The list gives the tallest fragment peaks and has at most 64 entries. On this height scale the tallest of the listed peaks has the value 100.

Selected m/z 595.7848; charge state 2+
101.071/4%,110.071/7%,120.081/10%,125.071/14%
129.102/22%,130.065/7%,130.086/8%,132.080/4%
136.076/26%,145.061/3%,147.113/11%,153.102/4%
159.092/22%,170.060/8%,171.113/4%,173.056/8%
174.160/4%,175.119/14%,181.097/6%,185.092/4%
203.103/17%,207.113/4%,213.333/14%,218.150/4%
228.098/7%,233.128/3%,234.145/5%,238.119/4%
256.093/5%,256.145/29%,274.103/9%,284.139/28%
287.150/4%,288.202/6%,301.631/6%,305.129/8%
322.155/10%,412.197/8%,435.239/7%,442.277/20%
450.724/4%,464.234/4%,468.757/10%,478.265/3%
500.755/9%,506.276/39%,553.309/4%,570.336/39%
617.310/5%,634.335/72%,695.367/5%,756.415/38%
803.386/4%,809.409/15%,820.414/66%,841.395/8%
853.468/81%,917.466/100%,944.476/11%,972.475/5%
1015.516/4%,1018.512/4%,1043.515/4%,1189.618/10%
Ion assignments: 175.12 (y1), 288.20 (y2), 435.24 (y3), 506.28 (y4), 634.34 (y5), 820.41 (y6), 917.47 (y7), 1018.51 (y8), 173.06 (b2), 274.10 (b3), 442.28 (y4-64), 570.34 (y5-64), 617.31 (y5-17), 756.42 (y6-64), 803.39 (y6-17), 853.47 (y7-64), 450.72 (y7-17(2+)), 500.76 (y8-18(2+)), 256.09 (b3-18), 145.06 (a2), 256.15 (internal-PW-28), 284.14 (internal-PW), 412.20 (internal-PWQ), 101.07 (immonium Q), 159.09 (immonium W)
Possible identities:
* GDTPWQAM[+15.9949]LR	99%
PTMs: oxidation on M8 | Monoisotopic mass: 1189.5550 Da | Precursor mass error: +0.0 ppm | Precursor neutral mass: 1189.555 Da | Residues whose order the peaks leave open: G1-D2

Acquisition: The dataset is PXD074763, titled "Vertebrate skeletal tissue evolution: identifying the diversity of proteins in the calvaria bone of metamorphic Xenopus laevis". Organism: Xenopus laevis. Experimental condition: material: calvaria bone (frontoparietal); time: stage NF60 (metamorphic tadpole). The protease here was trypsin. The mass spectrometer was Q Exactive HF-X. Fragments with a clear isotope pattern were recalculated as singly charged ions.